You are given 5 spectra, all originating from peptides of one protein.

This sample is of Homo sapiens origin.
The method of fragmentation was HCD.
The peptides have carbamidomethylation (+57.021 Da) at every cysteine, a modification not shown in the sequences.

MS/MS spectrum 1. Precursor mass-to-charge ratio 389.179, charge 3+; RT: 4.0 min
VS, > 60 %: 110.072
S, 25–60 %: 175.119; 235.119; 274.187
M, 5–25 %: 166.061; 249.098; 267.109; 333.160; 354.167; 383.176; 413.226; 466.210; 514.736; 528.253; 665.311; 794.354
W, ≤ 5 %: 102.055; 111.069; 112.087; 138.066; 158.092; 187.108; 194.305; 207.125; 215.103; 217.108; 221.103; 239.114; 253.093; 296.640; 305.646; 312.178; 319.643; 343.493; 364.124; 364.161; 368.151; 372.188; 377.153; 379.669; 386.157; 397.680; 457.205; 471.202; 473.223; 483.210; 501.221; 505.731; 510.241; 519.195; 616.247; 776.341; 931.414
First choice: HPHEHDTHR (confidence 99%)
Assignments:
- 175.12: y1 +R
- 312.18: y2 +H
- 413.23: y3 +T
- 528.25: y4 +D
- 665.31: y5 +H
- 333.16: y5++
- 794.35: y6 +E
- 397.68: y6++
- 931.41: y7 +H
- 466.21: y7++
- 514.74: y8++ +P
- 343.49: y8+++
- 235.12: b2 +HP
- 501.22: b4 +HE
- 319.64: b5++ +H
- 377.15: b6++ +D
- 158.09: y1-NH3
- 510.24: y4-H2O
- 776.34: y6-H2O
- 457.21: y7-H2O++
- 505.73: y8-H2O++
- 217.11: b2-H2O
- 354.17: b3-H2O
- 483.21: b4-H2O
- 368.15: b6-H2O++
- 207.13: a2
- 473.22: a4
- 383.18: precursor-H2O+++
- 221.10: internal TH-H2O
- 239.11: internal TH
- 249.10: internal HE-H2O
- 253.09: internal HD
- 267.11: internal HE
- 364.16: internal PHE
- 519.20: internal HEHD
- 616.25: internal PHEHD
- 102.06: imm(E)
- 110.07: imm(H)
- 112.09: imm(R-NH3)

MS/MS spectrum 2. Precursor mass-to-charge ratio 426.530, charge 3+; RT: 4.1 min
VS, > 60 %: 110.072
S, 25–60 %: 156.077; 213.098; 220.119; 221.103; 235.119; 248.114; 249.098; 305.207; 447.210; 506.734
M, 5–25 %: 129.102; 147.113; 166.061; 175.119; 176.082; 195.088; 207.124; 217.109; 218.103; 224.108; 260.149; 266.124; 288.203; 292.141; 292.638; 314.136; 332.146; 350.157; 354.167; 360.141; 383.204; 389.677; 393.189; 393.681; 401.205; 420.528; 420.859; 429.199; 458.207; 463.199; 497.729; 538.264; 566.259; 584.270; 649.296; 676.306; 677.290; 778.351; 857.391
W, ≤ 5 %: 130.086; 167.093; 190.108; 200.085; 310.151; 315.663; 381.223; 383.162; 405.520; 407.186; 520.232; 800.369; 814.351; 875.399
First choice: QHPHGHHPHGH (confidence 99%)
Assignments:
- 156.08: y1 +H
- 213.10: y2 +G
- 350.16: y3 +H
- 447.21: y4 +P
- 224.11: y4++
- 584.27: y5 +H
- 292.64: y5++
- 778.35: y7 +GH
- 389.68: y7++
- 458.21: y8++ +H
- 506.73: y9++ +P
- 266.12: b2 +QH
- 195.09: y2-H2O
- 332.15: y3-H2O
- 429.20: y4-H2O
- 248.11: b2-H2O
- 249.10: b2-NH3
- 676.31: b6-H2O
- 677.29: b6-NH3
- 814.35: b7-NH3
- 407.19: b7-H2O++
- 420.53: precursor-H2O+++
- 420.86: precursor-NH3+++
- 207.12: internal HP-CO
- 235.12: internal HP
- 292.14: internal PHG
- 566.26: internal PHGHH
- 110.07: imm(H)

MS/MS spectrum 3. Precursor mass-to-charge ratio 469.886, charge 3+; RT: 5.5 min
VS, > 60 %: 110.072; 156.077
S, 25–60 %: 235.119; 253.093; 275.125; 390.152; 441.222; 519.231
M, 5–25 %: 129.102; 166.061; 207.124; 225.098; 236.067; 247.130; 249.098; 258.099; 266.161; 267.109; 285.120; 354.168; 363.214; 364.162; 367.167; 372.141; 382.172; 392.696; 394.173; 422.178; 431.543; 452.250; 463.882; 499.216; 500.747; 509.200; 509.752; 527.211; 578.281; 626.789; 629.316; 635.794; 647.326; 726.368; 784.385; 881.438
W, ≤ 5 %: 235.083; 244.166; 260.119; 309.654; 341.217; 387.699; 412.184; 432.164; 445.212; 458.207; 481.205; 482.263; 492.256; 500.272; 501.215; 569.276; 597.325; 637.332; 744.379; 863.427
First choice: DHHHPHKPHEH (confidence 99%)
Assignments:
- 156.08: y1 +H
- 285.12: y2 +E
- 422.18: y3 +H
- 519.23: y4 +P
- 260.12: y4++
- 647.33: y5 +K
- 784.39: y6 +H
- 392.70: y6++
- 881.44: y7 +P
- 441.22: y7++
- 509.75: y8++ +H
- 578.28: y9++ +H
- 431.54: y10+++ +H
- 253.09: b2 +DH
- 390.15: b3 +H
- 527.21: b4 +H
- 445.21: b7++ +PHK
- 626.79: b10++ +PHE
- 267.11: y2-H2O
- 629.32: y5-H2O
- 863.43: y7-H2O
- 500.75: y8-H2O++
- 569.28: y9-H2O++
- 235.08: b2-H2O
- 372.14: b3-H2O
- 509.20: b4-H2O
- 225.10: a2
- 499.22: a4
- 463.88: precursor-H2O+++
- 207.12: internal HP-CO
- 235.12: internal HP
- 247.13: internal HH-CO
- 266.16: internal HK
- 275.13: internal HH
- 363.21: internal PHK
- 364.16: internal PHE
- 412.18: internal HHH
- 492.26: internal KPHE
- 500.27: internal HPHK
- 597.33: internal PHKPH
- 726.37: internal PHKPHE
- 110.07: imm(H)

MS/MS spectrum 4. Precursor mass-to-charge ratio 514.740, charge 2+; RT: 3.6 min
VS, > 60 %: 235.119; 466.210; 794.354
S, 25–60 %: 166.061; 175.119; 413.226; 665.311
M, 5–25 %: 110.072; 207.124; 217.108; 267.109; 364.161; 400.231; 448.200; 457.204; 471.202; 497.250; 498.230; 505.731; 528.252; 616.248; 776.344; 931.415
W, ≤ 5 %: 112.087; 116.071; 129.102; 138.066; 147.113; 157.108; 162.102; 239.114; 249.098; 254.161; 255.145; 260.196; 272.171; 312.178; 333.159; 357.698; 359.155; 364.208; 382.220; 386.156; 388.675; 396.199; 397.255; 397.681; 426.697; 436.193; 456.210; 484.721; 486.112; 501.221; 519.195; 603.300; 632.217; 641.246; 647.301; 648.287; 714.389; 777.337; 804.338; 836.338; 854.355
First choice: PHEHDTHR (confidence 90%)
Assignments:
- 175.12: y1 +R
- 312.18: y2 +H
- 413.23: y3 +T
- 528.25: y4 +D
- 665.31: y5 +H
- 333.16: y5++
- 794.35: y6 +E
- 397.68: y6++
- 931.42: y7 +H
- 466.21: y7++
- 235.12: b2 +PH
- 364.16: b3 +E
- 501.22: b4 +H
- 616.25: b5 +D
- 359.16: b6++ +T
- 854.36: b7 +H
- 157.11: y1-H2O
- 396.20: y3-NH3
- 647.30: y5-H2O
- 648.29: y5-NH3
- 776.34: y6-H2O
- 388.68: y6-H2O++
- 457.20: y7-H2O++
- 217.11: b2-H2O
- 836.34: b7-H2O
- 207.12: a2
- 505.73: precursor-H2O++
- 239.11: internal TH
- 249.10: internal HE-H2O
- 267.11: internal HE
- 519.20: internal HEHD
- 110.07: imm(H)
- 112.09: imm(R-NH3)

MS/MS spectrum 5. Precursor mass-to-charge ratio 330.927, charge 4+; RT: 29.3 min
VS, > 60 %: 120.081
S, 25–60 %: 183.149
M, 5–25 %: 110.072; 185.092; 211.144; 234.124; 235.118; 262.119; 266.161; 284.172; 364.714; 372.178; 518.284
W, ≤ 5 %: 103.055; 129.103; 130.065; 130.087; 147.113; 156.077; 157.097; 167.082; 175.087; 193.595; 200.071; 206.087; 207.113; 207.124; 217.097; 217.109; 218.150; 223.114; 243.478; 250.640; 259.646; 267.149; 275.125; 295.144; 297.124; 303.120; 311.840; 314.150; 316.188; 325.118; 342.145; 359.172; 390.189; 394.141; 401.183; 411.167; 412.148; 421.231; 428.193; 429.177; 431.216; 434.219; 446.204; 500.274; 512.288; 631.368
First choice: NFPSFPLPHHK (confidence 99%)
Assignments:
- 147.11: y1 +K
- 284.17: y2 +H
- 421.23: y3 +H
- 518.28: y4 +P
- 259.65: y4++
- 631.37: y5 +L
- 316.19: y5++
- 364.71: y6++ +P
- 243.48: y6+++
- 262.12: b2 +NF
- 359.17: b3 +P
- 446.20: b4 +S
- 129.10: y1-H2O
- 130.09: y1-NH3
- 266.16: y2-H2O
- 500.27: y4-H2O
- 342.15: b3-NH3
- 428.19: b4-H2O
- 429.18: b4-NH3
- 234.12: a2
- 157.10: internal PS-CO
- 167.08: internal PS-H2O
- 183.15: internal PL-CO
- 185.09: internal PS
- 207.12: internal PH-CO
- 211.14: internal PL
- 235.12: internal PH
- 275.13: internal HH
- 372.18: internal PHH
- 110.07: imm(H)
- 120.08: imm(F)

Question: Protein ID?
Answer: Histidine-rich glycoprotein (HRG, P04196).

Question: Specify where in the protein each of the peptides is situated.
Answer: DHHHPHKPHEH (285-295), HPHEHDTHR (370-378), PHEHDTHR (371-378), QHPHGHHPHGH (379-389), NFPSFPLPHHK (476-486).

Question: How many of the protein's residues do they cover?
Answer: 42/525 residues (8%).